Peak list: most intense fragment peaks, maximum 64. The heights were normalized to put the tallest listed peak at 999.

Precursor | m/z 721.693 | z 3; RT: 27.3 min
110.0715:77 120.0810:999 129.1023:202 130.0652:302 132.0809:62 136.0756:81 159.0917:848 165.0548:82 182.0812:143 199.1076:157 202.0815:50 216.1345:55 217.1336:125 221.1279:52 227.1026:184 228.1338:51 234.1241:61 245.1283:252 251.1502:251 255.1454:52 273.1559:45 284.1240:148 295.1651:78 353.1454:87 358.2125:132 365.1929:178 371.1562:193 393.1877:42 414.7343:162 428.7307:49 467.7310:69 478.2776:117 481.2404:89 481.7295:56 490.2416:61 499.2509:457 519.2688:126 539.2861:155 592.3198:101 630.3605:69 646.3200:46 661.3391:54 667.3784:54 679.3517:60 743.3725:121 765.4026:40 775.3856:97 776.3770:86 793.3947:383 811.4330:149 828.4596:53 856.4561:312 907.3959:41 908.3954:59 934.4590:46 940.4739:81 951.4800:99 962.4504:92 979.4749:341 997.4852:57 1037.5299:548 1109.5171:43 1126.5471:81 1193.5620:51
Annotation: 120.0810: imm(F) | 159.0917: imm(W) | 1037.5299: y9 | 499.2509: int PEGSK | 793.3947: b7 | 979.4749: b8 | 245.1283: int FP | 251.1502: b2 | 371.1562: int PEGS | 227.1026: int PE | 365.1929: b3 | 199.1076: int PE-CO | 539.2861: y4 | 811.4330: y7 | 284.1240: int PEG | 182.0812: y1 | 358.2125: int PFI | 519.2688: y9^2 | 217.1336: int FP-CO | 478.2776: b4 | 592.3198: b5 | 951.4800: a8 | 775.3856: b7-H2O | 962.4504: b8-NH3 | 481.2404: b8-H2O^2 | 136.0756: imm(Y) | 1126.5471: b9 | 940.4739: y8 | 295.1651: y2 | 110.0715: imm(H) | 490.2416: b8^2 | 679.3517: b6 | 481.7295: b8-NH3^2 | 216.1345: int SK | 661.3391: b6-H2O | 667.3784: y5 | 255.1454: int GSK-H2O | 228.1338: int NL | 202.0815: int NS | 273.1559: int GSK | 1109.5171: b9-NH3 | 765.4026: a7
Hits:
- LHNLNSNWFPEGSKPFIY (high, 99%)
Theoretical neutral mass: 2162.0585 Da; Bonds covered: 14 of 17; Source protein: Alpha-amylase 1A (AMY1A, P0DUB6); Species: Homo sapiens; Termini: one end was not made by the enzyme

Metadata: Species: Homo sapiens. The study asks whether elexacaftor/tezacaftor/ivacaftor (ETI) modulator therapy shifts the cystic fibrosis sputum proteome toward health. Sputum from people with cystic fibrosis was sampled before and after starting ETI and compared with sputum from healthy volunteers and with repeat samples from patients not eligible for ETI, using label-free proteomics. Experimental condition: material: sputum. Peptides were generated by digestion with trypsin. Measured on Q Exactive HF.